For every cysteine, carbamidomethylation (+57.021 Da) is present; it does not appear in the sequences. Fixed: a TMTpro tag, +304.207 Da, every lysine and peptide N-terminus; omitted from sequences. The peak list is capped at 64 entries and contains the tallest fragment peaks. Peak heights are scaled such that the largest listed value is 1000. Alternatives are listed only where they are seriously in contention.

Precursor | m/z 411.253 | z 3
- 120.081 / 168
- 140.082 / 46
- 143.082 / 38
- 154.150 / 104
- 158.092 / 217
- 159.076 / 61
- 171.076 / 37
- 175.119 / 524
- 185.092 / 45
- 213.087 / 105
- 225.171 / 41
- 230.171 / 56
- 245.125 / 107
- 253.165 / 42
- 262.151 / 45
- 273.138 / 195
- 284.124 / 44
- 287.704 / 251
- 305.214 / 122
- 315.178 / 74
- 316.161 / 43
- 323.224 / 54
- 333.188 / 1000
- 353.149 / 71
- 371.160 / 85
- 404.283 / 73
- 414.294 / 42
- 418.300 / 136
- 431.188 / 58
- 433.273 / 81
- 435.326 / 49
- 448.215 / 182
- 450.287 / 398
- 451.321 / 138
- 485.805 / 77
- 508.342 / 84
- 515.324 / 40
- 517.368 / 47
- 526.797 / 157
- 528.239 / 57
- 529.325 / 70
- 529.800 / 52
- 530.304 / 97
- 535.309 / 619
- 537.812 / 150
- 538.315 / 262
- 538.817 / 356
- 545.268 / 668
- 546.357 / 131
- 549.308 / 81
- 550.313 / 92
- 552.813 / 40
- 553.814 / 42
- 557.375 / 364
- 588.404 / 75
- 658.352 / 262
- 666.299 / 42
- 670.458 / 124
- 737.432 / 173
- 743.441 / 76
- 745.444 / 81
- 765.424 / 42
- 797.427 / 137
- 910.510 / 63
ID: LRLPDASR
Assignment confidence: 0.99
Molecular formula: C47[13C]7H95N15[15N]2O15; Protein match: Microtubule-associated protein 1A (Map1a, Q9QYR6); Residues: 143-150; Residues the ladder does not order: none
Marked peaks: 158.09 [y1-NH3+], 159.08 [internal AS], 175.12 [y1+], 185.09 [internal PD-CO], 213.09 [internal PD], 245.13 [y2-NH3+], 262.15 [y2+], 273.14 [y5++], 284.12 [internal PDA], 287.70 [b2++], 305.21 [intact tag], 315.18 [y3-H2O+], 316.16 [y3-NH3+], 333.19 [y3+], 418.30 [b1+], 431.19 [y4-NH3+], 448.22 [y4+], 450.29 [b5++], 485.81 [b6++], 528.24 [y5-NH3+], 529.33 [b7++], 545.27 [y5+], 557.38 [b2-NH3+], 658.35 [y6+], 670.46 [b3-NH3+], 797.43 [y7-NH3+]

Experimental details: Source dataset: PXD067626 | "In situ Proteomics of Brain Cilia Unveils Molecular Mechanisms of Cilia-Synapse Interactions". organism=Mus musculus. Experimental condition: extract: streptavidin-enriched biotinylated proteins; fraction: fraction 9. enzyme=trypsin. Fragmentation type: HCD.